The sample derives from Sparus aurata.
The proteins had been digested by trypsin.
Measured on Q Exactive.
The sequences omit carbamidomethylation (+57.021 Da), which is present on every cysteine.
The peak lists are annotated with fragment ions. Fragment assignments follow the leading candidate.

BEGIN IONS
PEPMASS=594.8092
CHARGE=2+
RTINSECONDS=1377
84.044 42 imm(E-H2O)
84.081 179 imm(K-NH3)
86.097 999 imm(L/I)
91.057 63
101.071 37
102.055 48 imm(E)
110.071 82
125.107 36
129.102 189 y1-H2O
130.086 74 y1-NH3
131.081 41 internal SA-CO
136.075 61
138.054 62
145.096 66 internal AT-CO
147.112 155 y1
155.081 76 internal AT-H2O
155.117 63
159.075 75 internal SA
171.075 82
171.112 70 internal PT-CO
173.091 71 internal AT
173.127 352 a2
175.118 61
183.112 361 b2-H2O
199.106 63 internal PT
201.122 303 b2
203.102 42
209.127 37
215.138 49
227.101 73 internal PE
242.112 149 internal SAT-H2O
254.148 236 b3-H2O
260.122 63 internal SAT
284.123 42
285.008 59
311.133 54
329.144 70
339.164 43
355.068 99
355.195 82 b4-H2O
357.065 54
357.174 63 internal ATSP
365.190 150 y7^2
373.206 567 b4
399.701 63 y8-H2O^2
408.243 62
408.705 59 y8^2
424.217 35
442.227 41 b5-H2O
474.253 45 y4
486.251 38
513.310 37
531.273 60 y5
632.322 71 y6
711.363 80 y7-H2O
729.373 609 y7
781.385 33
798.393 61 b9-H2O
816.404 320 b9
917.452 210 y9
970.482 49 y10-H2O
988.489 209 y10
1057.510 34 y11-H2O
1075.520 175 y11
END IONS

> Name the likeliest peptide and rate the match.
LSATSPTGTPEK
Match confidence: 0.99
Lower-ranked matches: n/a

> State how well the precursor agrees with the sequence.
Expected m/z 594.8090; deviation +0.4 ppm.

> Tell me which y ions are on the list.
y1, y4, y5, y6, y7, y8, y9, y10 and y11.

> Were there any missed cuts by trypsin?
None present.